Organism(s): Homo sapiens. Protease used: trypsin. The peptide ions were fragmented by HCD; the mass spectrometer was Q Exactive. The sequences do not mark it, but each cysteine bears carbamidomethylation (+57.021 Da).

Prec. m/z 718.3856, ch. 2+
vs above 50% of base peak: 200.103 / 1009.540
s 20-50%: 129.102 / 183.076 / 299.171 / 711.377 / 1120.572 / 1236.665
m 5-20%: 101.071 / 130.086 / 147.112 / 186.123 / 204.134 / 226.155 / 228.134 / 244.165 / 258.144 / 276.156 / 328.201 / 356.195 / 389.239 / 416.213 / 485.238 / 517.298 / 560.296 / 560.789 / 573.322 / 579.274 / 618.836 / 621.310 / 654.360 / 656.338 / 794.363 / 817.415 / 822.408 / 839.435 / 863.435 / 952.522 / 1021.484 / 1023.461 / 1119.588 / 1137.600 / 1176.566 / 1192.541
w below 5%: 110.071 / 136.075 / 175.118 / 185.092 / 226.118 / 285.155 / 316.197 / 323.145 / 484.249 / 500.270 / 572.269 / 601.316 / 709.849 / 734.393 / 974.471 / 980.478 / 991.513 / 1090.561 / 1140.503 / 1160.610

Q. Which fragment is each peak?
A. 101.071 imm Q; 110.071 imm H; 129.102 y1-18; 130.086 y1-17; 147.112 y1; 183.076 b2-17; 200.103 b2; 228.134 internal QV; 258.144 y2-18; 276.156 y2; 285.155 internal VQG; 299.171 b3; 323.145 internal QGH; 356.195 y6^2; 389.239 y3; 484.249 b5; 500.270 y4-17; 517.298 y4; 560.296 y10-18^2; 560.789 y10-17^2; 618.836 y11^2; 654.360 y5; 711.377 y6; 822.408 y7-17; 839.435 y7; 952.522 y8; 1009.540 y9; 1119.588 y10-18; 1120.572 y10-17; 1137.600 y10; 1160.610 b11; 1236.665 y11

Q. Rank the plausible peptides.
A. AQVQGLQGHQLEK
Probability: 99%

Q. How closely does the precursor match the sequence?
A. The calculated m/z is 718.3862, so the error is -0.9 ppm.

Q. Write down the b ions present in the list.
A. b2, b3, b5 and b11.

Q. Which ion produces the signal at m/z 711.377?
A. It is y6 at m/z 711.377: the last 6 residues (GHQLEK), charge 1+.